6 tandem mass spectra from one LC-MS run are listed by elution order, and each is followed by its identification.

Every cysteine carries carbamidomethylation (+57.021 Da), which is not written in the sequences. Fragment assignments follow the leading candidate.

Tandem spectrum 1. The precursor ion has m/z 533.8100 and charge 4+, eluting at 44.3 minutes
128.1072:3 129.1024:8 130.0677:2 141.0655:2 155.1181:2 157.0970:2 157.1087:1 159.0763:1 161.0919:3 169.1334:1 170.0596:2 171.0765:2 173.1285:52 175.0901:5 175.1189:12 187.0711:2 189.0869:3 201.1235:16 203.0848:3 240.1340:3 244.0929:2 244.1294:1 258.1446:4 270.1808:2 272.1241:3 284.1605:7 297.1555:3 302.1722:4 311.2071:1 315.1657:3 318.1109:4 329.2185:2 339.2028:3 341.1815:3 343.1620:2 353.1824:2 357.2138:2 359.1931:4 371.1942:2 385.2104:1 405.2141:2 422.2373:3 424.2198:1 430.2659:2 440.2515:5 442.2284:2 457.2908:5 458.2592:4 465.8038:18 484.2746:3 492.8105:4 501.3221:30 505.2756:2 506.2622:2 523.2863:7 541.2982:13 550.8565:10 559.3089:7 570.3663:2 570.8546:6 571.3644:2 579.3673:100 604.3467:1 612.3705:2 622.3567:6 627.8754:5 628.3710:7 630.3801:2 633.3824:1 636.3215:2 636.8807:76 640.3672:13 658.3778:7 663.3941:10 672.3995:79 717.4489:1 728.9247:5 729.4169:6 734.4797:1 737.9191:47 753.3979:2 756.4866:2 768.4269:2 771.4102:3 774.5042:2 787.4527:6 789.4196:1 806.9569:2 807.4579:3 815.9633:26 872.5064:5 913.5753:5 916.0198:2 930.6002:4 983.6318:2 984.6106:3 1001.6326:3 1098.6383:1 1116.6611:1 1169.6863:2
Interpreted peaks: {"y1 +R": 175.1189, "y5": 734.4797, "y7 +PV": 930.6002, "y7(2+)": 465.8038, "y8 +A": 1001.6326, "y8(2+)": 501.3221, "y9(2+) +V": 550.8565, "y10(2+) +G": 579.3673, "y11(2+) +D": 636.8807, "y12(2+) +A": 672.3995, "y13(2+) +M": 737.9191, "y14(2+) +V": 787.4527, "y15(2+) +G": 815.9633, "y16(2+) +L": 872.5064, "y17(2+) +S": 916.0198, "b2 +TV": 201.1235, "b3 +T": 302.1722, "b6 +SLG": 559.3089, "b7 +V": 658.3778, "b8 +M": 789.4196, "y1-H2O": 157.1087, "y5-NH3": 717.4489, "y7-NH3": 913.5753, "y7-NH3(2+)": 457.2908, "y8-NH3": 984.6106, "y8-NH3(2+)": 492.8105, "y10-NH3(2+)": 570.8546, "y11-H2O(2+)": 627.8754, "y11-NH3(2+)": 628.3710, "y12-H2O(2+)": 663.3941, "y15-H2O(2+)": 806.9569, "y15-NH3(2+)": 807.4579, "b3-H2O": 284.1605, "b4-H2O": 371.1942, "b5-H2O": 484.2746, "b6-H2O": 541.2982, "b7-H2O": 640.3672, "b8-H2O": 771.4102, "a2": 173.1285, "a7": 630.3801, "internal GV-CO": 129.1024, "internal GV": 157.0970, "internal AD-CO": 159.0763, "internal TS-CO": 161.0919, "internal TS-H2O": 171.0765, "internal MA-CO": 175.0901, "internal AD": 187.0711, "internal TS": 189.0869, "internal MA": 203.0848, "internal SLG-H2O": 240.1340, "internal ADG": 244.0929, "internal SLG": 258.1446, "internal LGV": 270.1808, "internal DGV": 272.1241, "internal MAD": 318.1109, "internal ADGV": 343.1620, "internal SLGV": 357.2138, "internal TSLG": 359.1931, "internal PVFKKR": 756.4866}
Proposed peptide: TVTSLGVMADGVAPVFKKRR (prob. 90%)
Error: +8.1 ppm | Bond coverage: 14 of 19 | Organism: Homo sapiens

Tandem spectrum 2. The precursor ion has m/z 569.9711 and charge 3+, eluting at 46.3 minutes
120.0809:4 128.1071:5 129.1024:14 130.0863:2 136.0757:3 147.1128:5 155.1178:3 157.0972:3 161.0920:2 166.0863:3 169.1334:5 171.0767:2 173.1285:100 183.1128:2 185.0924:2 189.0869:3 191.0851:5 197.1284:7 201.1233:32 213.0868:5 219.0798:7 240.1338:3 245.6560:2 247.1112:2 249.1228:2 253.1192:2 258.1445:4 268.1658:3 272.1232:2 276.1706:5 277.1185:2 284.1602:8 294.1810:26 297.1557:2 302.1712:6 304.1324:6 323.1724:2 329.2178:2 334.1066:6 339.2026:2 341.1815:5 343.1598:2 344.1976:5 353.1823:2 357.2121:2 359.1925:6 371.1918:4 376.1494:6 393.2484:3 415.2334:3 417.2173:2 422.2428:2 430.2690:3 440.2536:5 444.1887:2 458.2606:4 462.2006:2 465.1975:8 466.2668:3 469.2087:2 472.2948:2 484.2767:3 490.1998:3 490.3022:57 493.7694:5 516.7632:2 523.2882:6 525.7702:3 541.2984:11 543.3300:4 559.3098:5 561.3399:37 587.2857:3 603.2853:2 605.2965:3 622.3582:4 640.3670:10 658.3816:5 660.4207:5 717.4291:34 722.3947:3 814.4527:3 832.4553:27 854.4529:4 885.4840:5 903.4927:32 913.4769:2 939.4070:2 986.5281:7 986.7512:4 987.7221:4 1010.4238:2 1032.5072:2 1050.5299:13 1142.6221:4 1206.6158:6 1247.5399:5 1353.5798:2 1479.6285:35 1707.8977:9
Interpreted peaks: {"y1 +K": 147.1128, "y2 +F": 294.1810, "y3 +V": 393.2484, "y3(2+)": 197.1284, "y4 +P": 490.3022, "y4(2+)": 245.6560, "y5 +A": 561.3399, "y7 +GV": 717.4291, "y8 +D": 832.4553, "y9 +A": 903.4927, "y10 +M[Oxidation]": 1050.5299, "y10(2+)": 525.7702, "y12 +GV": 1206.6158, "b2 +TV": 201.1233, "b3 +T": 302.1712, "b6 +SLG": 559.3098, "b7 +V": 658.3816, "y1-H2O": 129.1024, "y1-NH3": 130.0863, "y2-H2O": 276.1706, "y4-H2O": 472.2948, "y8-H2O": 814.4527, "y9-H2O": 885.4840, "y10-CH4SO": 986.5281, "y10-CH4SO(2+)": 493.7694, "y10-H2O(2+)": 516.7632, "y12-CH4SO": 1142.6221, "b2-H2O": 183.1128, "b3-H2O": 284.1602, "b4-H2O": 371.1918, "b5-H2O": 484.2767, "b6-H2O": 541.2984, "b7-H2O": 640.3670, "a2": 173.1285, "prec(2+)": 854.4529, "prec": 1707.8977, "internal GV": 157.0972, "internal TS-CO": 161.0920, "internal TS-H2O": 171.0767, "internal TS": 189.0869, "internal M[Oxidation]A-CO": 191.0851, "internal M[Oxidation]A": 219.0798, "internal SLG-H2O": 240.1338, "internal VM[Oxidation]": 247.1112, "internal SLG": 258.1445, "internal VAP": 268.1658, "internal DGV": 272.1232, "internal GVM[Oxidation]": 304.1324, "internal M[Oxidation]AD": 334.1066, "internal ADGV": 343.1598, "internal PVF": 344.1976, "internal SLGV": 357.2121, "internal TSLG": 359.1925, "internal APVF": 415.2334, "internal LGVM[Oxidation]": 417.2173, "imm(F)": 120.0809}
Proposed peptide: TVTSLGVM[Oxidation]ADGVAPVFK (prob. 99%)
Error: +0.1 ppm | Bond coverage: 13 of 16 | Organism: Homo sapiens

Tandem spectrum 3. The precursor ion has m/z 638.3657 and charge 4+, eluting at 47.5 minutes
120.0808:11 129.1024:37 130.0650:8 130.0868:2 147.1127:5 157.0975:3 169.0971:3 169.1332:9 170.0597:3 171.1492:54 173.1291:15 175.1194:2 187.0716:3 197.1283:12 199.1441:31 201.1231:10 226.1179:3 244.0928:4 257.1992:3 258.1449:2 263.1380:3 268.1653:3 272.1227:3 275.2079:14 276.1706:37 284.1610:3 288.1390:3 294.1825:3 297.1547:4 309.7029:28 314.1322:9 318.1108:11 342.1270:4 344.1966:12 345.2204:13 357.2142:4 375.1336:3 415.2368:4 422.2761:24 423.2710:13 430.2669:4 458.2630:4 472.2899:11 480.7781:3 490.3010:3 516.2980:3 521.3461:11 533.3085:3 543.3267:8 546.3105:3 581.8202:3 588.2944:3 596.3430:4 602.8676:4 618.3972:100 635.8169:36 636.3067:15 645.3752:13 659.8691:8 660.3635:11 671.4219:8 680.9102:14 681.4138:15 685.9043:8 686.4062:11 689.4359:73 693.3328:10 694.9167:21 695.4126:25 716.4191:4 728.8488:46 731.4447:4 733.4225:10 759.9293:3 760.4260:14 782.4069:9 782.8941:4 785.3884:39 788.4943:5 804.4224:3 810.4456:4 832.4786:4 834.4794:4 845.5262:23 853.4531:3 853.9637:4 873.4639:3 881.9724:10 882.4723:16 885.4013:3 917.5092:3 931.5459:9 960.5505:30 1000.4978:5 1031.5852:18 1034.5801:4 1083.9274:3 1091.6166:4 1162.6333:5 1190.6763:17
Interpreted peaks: {"y1 +K": 147.1127, "y2 +K": 275.2079, "y3 +F": 422.2761, "y4 +V": 521.3461, "y5 +P": 618.3972, "y5(2+)": 309.7029, "y6 +A": 689.4359, "y6(2+)": 345.2204, "y7 +V": 788.4943, "y8 +G": 845.5262, "y8(2+)": 423.2710, "y9 +D": 960.5505, "y9(2+)": 480.7781, "y10 +A": 1031.5852, "y10(2+)": 516.2980, "y11 +M": 1162.6333, "y11(2+)": 581.8202, "y13(2+) +GV": 659.8691, "y15(2+) +SL": 759.9293, "y16(2+) +T": 810.4456, "b2 +VV": 199.1441, "b6": 731.4447, "b12(2+)": 645.3752, "b13(2+) +V": 694.9167, "b14(2+) +M": 760.4260, "b16(2+) +AD": 853.4531, "b17(2+) +G": 881.9724, "y1-H2O": 129.1024, "y1-NH3": 130.0868, "y2-H2O": 257.1992, "b13-H2O(2+)": 685.9043, "b13-NH3(2+)": 686.4062, "b17-NH3(2+)": 873.4639, "a2": 171.1492, "internal GV": 157.0975, "internal AP": 169.0971, "internal PV-CO": 169.1332, "internal TV-CO": 173.1291, "internal AD": 187.0716, "internal PV": 197.1283, "internal TV": 201.1231, "internal ADG": 244.0928, "internal KE": 258.1449, "internal VAP": 268.1653, "internal DGV": 272.1227, "internal FK": 276.1706, "internal GVM": 288.1390, "internal MAD": 318.1108, "internal PVF": 344.1966, "internal SLGV": 357.2142, "internal MADG": 375.1336, "internal APVF": 415.2368, "internal KTVT": 430.2669, "internal EKTV": 458.2630, "internal PVFK": 472.2899, "internal FKEK": 533.3085, "imm(F)": 120.0808, "b13(2+) iso1": 695.4126, "b17(2+) iso1": 882.4723}
Proposed peptide: VVFKEKTVTSLGVMADGVAPVFKK (prob. 99%)
Error: +1.8 ppm | Bond coverage: 17 of 23 | Organism: Homo sapiens

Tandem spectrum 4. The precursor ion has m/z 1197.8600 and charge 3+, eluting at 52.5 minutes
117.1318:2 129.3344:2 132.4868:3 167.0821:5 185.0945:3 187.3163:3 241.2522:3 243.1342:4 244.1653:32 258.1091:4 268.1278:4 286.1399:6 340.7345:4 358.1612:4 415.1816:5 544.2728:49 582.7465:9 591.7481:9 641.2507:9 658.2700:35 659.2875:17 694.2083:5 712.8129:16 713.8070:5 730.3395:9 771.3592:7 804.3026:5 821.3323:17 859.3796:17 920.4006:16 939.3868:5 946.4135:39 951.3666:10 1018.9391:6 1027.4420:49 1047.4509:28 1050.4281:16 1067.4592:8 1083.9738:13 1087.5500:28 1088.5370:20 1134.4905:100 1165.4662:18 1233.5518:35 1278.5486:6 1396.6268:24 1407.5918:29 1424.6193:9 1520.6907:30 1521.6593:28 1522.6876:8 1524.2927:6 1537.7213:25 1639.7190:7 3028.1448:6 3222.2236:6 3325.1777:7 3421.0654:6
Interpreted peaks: {"y2 +PK": 244.1653, "y6": 544.2728, "y8 +AD": 730.3395, "y9 +E": 859.3796, "y10 +S": 946.4135, "y11 +T": 1047.4509, "y12 +S": 1134.4905, "y13 +V": 1233.5518, "y14 +Y": 1396.6268, "y16 +NE": 1639.7190, "y20(2+)": 1027.4420, "y21(2+) +L": 1083.9738, "b2 +QE": 258.1091, "b9": 1067.4592, "b10(2+) +D": 591.7481, "b12 +LE": 1424.6193, "b12(2+)": 712.8129, "b13 +L": 1537.7213, "y20-NH3(2+)": 1018.9391, "b7-H2O": 821.3323, "b8-NH3": 951.3666, "b9-NH3": 1050.4281, "b10-NH3": 1165.4662, "b10-H2O(2+)": 582.7465, "b11-NH3": 1278.5486, "b12-NH3": 1407.5918, "b13-NH3": 1520.6907, "internal LE": 243.1342, "internal PST-H2O": 268.1278, "internal PST": 286.1399, "internal EVE": 358.1612, "internal PSTE": 415.1816, "internal PSTENE": 658.2700}
Proposed peptide: QEVESHEEVDLELPSTENEYVSTSEADGGGEPK via the M+1 peak (prob. 90%)
Bond coverage: 15 of 32 | Organism: Homo sapiens

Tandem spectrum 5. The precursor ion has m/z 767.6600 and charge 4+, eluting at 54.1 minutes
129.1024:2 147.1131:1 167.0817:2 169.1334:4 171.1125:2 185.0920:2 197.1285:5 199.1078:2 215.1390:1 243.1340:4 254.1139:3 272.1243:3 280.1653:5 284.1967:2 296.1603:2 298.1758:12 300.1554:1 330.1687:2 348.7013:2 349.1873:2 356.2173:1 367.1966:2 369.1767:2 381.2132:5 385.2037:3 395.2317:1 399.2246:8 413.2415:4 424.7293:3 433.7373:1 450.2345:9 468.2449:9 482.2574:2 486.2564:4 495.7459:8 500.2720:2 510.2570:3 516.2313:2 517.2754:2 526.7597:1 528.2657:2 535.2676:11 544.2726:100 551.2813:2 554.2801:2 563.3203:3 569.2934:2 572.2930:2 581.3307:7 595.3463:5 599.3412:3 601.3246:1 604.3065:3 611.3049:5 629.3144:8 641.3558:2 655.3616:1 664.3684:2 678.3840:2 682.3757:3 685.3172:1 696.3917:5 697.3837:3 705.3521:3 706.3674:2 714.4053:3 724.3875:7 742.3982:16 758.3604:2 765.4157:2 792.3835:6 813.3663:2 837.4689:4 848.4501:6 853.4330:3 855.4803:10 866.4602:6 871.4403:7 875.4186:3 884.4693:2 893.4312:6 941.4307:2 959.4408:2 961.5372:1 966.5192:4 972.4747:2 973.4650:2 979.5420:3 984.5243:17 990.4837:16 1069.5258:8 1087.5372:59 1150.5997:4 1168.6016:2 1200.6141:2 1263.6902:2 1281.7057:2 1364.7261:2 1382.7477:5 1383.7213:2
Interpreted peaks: {"y1 +K": 147.1131, "y4 +NQQ": 517.2754, "y5 +S": 604.3065, "y6 +T": 705.3521, "y7 +S": 792.3835, "y8 +T": 893.4312, "y9 +P": 990.4837, "y9(2+)": 495.7459, "y10 +P": 1087.5372, "y10(2+)": 544.2726, "y11 +I": 1200.6141, "b2 +LG": 171.1125, "b3 +L": 284.1967, "b4 +E": 413.2415, "b5 +S": 500.2720, "b6 +E": 629.3144, "b7 +I": 742.3982, "b8 +L": 855.4803, "b9 +E": 984.5243, "b11 +PS": 1168.6016, "b13 +IT": 1382.7477, "y1-H2O": 129.1024, "y8-H2O": 875.4186, "y9-H2O": 972.4747, "y9-NH3": 973.4650, "y10-H2O": 1069.5258, "y10-H2O(2+)": 535.2676, "b4-H2O": 395.2317, "b5-H2O": 482.2574, "b6-H2O": 611.3049, "b7-H2O": 724.3875, "b8-H2O": 837.4689, "b9-H2O": 966.5192, "b11-H2O": 1150.5997, "b12-H2O": 1263.6902, "b13-H2O": 1364.7261, "a7": 714.4053, "internal PS-H2O": 167.0817, "internal PV-CO": 169.1334, "internal PS": 185.0920, "internal PV": 197.1285, "internal TP": 199.1078, "internal IT": 215.1390, "internal LE": 243.1340, "internal PSI-H2O": 280.1653, "internal PPT": 296.1603, "internal PSI": 298.1758, "internal GLE": 300.1554, "internal LES": 330.1687, "internal EIL": 356.2173, "internal PSIT": 399.2246, "internal PVTST": 486.2564, "internal PSITPV": 595.3463, "internal PVTSTI": 599.3412}
Proposed peptide: LGLESEILEPSITPVTSTIPPTSTSNQQK (prob. 99%)
Error: +4.4 ppm | Bond coverage: 19 of 28 | Organism: Homo sapiens

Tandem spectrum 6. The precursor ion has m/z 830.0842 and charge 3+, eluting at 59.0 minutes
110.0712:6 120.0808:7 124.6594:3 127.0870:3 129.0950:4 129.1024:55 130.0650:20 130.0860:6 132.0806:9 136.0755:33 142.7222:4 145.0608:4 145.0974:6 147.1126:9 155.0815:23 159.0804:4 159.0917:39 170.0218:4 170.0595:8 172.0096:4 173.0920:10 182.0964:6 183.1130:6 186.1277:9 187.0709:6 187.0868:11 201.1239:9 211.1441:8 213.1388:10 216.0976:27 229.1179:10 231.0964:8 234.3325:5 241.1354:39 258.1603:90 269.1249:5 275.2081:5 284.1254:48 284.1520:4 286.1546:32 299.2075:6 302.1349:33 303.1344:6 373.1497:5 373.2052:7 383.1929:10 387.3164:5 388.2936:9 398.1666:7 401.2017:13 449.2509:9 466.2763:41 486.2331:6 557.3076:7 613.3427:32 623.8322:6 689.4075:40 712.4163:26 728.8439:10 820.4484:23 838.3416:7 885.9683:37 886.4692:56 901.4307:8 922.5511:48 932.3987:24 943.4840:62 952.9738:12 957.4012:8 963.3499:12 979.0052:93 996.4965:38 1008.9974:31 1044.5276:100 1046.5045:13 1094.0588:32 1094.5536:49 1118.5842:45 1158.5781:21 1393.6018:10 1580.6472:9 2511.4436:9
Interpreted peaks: {"y4": 466.2763, "y5 +F": 613.3427, "y6 +V": 712.4163, "y8 +PI": 922.5511, "y12(2+)": 689.4075, "y14(2+) +FD": 820.4484, "y15(2+) +M": 885.9683, "y16(2+) +D": 943.4840, "y17(2+) +A": 979.0052, "y18(2+) +M": 1044.5276, "y19(2+) +V": 1094.0588, "y20(2+) +E": 1158.5781, "b2 +AT": 173.0920, "b3 +E": 302.1349, "b4 +V": 401.2017, "y4-NH3": 449.2509, "b2-H2O": 155.0815, "b3-H2O": 284.1254, "b4-H2O": 383.1929, "a2": 145.0974, "a4": 373.2052, "internal AD": 187.0709, "internal EV-CO": 201.1239, "internal PI": 211.1441, "internal EV": 229.1179, "internal TE": 231.0964, "imm(F)": 120.0808, "y15(2+) iso1": 886.4692, "y19(2+) iso1": 1094.5536}
Proposed peptide: ATEVMADMFDGRLEPIVFPPPR (prob. 99%)
Error: +0.7 ppm | Bond coverage: 12 of 21 | Organism: Homo sapiens

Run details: The biological source of the sample is Homo sapiens. The digestion used trypsin. Fragmentation mode: HCD.